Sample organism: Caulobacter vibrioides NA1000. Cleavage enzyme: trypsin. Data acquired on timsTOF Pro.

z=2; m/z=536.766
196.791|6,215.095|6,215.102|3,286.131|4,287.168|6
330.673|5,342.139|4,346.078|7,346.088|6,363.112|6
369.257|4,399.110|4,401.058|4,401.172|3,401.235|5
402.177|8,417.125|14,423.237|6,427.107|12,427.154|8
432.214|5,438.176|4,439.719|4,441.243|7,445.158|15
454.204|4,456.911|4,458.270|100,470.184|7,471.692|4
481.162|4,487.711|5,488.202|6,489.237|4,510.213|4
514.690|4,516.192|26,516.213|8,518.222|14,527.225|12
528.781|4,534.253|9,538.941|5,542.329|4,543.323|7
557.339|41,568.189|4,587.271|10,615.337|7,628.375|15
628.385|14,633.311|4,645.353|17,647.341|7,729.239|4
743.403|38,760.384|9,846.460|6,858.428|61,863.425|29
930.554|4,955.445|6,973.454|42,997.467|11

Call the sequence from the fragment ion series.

Charge 2+ and m/z 536.766 put the neutral mass of the precursor at 1071.517 Da.

Stepping through the y ions from the C-terminus, beginning from water plus a proton (19.018):
y 458.270: +439.252 = a stretch of undetermined residues
y 557.339: +99.069 = V
y 628.375: +71.036 = A
y 743.403: +115.028 = D
y 858.428: +115.025 = D
y 973.454: +115.026 = D
MH+ minus the last y ion: 99.07 = V

b series, N-terminal residue first, counted from a proton (1.007):
b2 215.102: +214.095 = a gap (could be D + V, in either order)
b4 445.158: +230.056 = maybe D + D
b5 516.192: +71.034 = A

Putting the steps together: VDDDAV[439.252]. This is not a full sequence.

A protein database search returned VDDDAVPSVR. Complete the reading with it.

PSVR weighs 439.254, for the gap of 439.252.
The peptide's calculated mass is 1071.520 Da.

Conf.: confident
Fragment assignments:
215.102,b2
346.088,internal-DDD
417.125,internal-DDDA
441.243,y4-NH3
445.158,b4
458.270,y4
516.192,b5
557.339,y5
628.375,y6
743.403,y7
858.428,y8
955.445,y9-H2O
973.454,y9